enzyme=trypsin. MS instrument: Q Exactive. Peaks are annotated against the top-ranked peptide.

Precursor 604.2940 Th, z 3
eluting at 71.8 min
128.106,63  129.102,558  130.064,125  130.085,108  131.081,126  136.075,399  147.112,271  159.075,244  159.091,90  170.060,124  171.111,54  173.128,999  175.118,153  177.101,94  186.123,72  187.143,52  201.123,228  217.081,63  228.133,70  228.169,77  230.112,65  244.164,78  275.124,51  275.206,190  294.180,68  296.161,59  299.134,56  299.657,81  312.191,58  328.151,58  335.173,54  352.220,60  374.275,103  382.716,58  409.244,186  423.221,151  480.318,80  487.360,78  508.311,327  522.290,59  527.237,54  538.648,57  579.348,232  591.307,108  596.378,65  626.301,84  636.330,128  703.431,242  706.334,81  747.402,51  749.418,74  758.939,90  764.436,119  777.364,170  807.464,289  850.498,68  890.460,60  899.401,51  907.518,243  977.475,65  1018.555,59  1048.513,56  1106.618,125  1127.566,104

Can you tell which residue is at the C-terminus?
Lysine, i.e. K.

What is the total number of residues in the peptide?
Length: 16 residues.

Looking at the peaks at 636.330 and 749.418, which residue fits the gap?
The observed gap, 113.088, agrees with the residue mass of leucine or isoleucine (L/I), 113.084.

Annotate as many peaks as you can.
y1 147.11 | y3 423.22 | y4 522.29 | y5 636.33 | y6 749.42 | b5 527.24 | b6 626.30 | b9 899.40 | y1-H2O 129.10 | y1-NH3 130.09 | a2 177.10 | imm(Y) 136.08

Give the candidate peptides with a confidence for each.
GFGHQVASDYLNVFEK (prob. 99%)
Probable co-eluting peptide: SAASLADMVWR/2 at m/z 603.80, with b2 159.08 | y1 175.12 | b3 230.11 | y4 591.31 | y5 706.33 | y6 777.36 | y9 1048.51